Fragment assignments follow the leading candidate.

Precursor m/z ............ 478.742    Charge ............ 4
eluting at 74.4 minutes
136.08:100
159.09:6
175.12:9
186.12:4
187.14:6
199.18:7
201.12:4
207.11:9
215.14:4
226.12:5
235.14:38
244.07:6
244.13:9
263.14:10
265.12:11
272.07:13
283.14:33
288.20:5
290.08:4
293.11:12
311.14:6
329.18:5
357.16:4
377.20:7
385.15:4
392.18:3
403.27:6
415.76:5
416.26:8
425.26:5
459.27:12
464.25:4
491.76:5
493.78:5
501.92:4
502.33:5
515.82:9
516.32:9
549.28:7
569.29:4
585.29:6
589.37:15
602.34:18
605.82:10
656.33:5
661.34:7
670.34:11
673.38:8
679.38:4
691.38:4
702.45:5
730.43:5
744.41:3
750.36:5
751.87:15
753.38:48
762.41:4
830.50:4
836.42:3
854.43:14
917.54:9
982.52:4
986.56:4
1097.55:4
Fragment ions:
y1: 175.12
y2: 288.20
y3: 425.26
y4: 585.29
y5: 656.33
y6: 753.38
y6 2+: 377.20
y7: 854.43
y8: 982.52
y8 2+: 491.76
y9: 1097.55
y9 2+: 549.28
y10 2+: 605.82
y11 2+: 670.34
y12 2+: 751.87
b2: 311.14
y7-H2O: 836.42
y11-H2O 2+: 661.34
a2: 283.14
int YV-CO: 235.14
int DK: 244.13
int YV: 263.14
int YE-CO: 265.12
int YE: 293.11
int VYE: 392.18
immonium Y: 136.08
ID: FYVYELDKTPAC(+57.02)HLR [0.99]
Matched intensity: 62% | Bond coverage: 13 of 14 | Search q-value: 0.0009 | Protein: UMOD/GP2/OIT3-like D8C domain-containing protein (NEMVEDRAFT_v1g242253, A7S1S9) | Species: Nematostella vectensis | Neutral mass: 1910.939 Da | Stretches of unproven order: F1-Y2

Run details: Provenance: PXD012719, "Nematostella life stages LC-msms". The sample originates from Nematostella vectensis. Digestion enzyme: trypsin. The measurements used Q Exactive as the mass spectrometer and HCD for fragmentation.